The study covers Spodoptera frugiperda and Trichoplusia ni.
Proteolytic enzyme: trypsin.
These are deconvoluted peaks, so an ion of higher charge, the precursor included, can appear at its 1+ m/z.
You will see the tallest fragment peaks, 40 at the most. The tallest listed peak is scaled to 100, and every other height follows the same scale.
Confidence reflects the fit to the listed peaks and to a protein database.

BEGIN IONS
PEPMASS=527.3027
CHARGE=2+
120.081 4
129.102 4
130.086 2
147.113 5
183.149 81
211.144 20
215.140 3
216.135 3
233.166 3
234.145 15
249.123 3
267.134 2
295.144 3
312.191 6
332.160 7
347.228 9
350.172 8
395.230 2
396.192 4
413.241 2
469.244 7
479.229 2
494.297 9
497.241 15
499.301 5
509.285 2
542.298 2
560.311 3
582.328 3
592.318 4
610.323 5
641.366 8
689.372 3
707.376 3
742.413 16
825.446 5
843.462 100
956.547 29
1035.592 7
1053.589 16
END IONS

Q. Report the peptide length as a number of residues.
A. The peptide has 9 residues.

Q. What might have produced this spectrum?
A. PITTFFISK [very high, 99%]

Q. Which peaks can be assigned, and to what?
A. 120.081 -> imm F, 129.102 -> y1-H2O, 130.086 -> y1-NH3, 147.113 -> y1, 183.149 -> a2, 211.144 -> b2, 215.140 -> internal IT, 216.135 -> y2-H2O, 234.145 -> y2, 249.123 -> internal TF, 295.144 -> internal FF, 312.191 -> b3, 332.160 -> internal TTF-H2O, 347.228 -> y3, 350.172 -> internal TTF, 395.230 -> b4-H2O, 396.192 -> internal TFF, 413.241 -> b4, 494.297 -> y4, 497.241 -> internal TTFF, 542.298 -> b5-H2O, 560.311 -> b5, 641.366 -> y5, 689.372 -> b6-H2O, 707.376 -> b6, 742.413 -> y6, 825.446 -> y7-H2O, 843.462 -> y7, 956.547 -> y8

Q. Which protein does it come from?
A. PCNA-associated factor (LOC113508876, A0A7E5X545, Trichoplusia ni), residues 61 to 69.

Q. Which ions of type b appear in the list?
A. b2, b3, b4, b5 and b6.

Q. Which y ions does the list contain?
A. y1, y2, y3, y4, y5, y6, y7 and y8.